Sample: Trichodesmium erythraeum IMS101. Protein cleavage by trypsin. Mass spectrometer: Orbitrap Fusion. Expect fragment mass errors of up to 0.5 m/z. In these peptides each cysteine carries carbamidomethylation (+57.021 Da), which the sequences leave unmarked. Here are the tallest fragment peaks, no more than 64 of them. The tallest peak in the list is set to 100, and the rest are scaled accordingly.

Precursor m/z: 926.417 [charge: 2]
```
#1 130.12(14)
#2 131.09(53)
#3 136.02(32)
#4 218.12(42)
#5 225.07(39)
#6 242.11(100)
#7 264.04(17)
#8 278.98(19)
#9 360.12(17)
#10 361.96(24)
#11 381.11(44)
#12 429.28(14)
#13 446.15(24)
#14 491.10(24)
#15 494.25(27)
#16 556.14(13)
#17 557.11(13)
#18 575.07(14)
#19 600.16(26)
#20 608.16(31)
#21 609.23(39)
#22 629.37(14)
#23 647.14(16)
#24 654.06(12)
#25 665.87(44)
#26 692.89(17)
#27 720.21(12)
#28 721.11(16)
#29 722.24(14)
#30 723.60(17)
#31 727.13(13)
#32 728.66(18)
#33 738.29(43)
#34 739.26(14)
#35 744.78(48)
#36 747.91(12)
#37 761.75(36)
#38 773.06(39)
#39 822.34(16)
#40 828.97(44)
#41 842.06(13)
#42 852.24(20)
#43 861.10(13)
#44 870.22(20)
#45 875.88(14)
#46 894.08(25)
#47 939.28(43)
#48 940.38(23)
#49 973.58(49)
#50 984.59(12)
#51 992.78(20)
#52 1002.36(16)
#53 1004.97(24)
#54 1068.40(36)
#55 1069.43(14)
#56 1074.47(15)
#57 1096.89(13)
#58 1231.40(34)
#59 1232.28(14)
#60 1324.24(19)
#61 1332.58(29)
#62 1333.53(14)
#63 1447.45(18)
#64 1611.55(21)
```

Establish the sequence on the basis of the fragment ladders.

A precursor at m/z 926.417 with charge 2+ means a neutral mass of 1850.819 Da.

y ladder, starting at 19.018 for water plus a proton, read from the C-terminus:
y2 218.12: +199.10 = perhaps A + K/Q (order unknown)
y3 381.11: +162.99 = Y
y4 494.25: +113.14 = L/I
y5 609.23: +114.98 = D
y6 738.29: +129.06 = E
y7 852.24: +113.95 = N
y8 939.28: +87.04 = S
y9 1068.40: +129.12 = E
y10 1231.40: +163.00 = Y
y11 1332.58: +101.18 = T
y12 1447.45: +114.87 = D
From the last y ion up to MH+: 404.38 = a gap (residues unknown)

Partial sequence: <404.38>DTYESNEDLY<199.10>. Leu and Ile weigh the same, so both are written L.

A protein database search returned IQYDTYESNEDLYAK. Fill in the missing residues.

404.38 Da is IQY, whose residues add up to 404.206.
199.10 Da is AK, whose residues add up to 199.132.
The peptide's calculated mass is 1850.821 Da.

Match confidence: 0.99
Marked peaks: 218.12 = y2, 381.11 = y3, 494.25 = y4, 609.23 = y5, 738.29 = y6, 852.24 = y7, 939.28 = y8, 1068.40 = y9, 1231.40 = y10, 1332.58 = y11, 1447.45 = y12, 242.11 = b2, 720.21 = y6-H2O, 225.07 = b2-NH3, 136.02 = immonium Y, 739.26 = y6 M+1, 940.38 = y8 M+1, 1069.43 = y9 M+1, 1232.28 = y10 M+1, 1333.53 = y11 M+1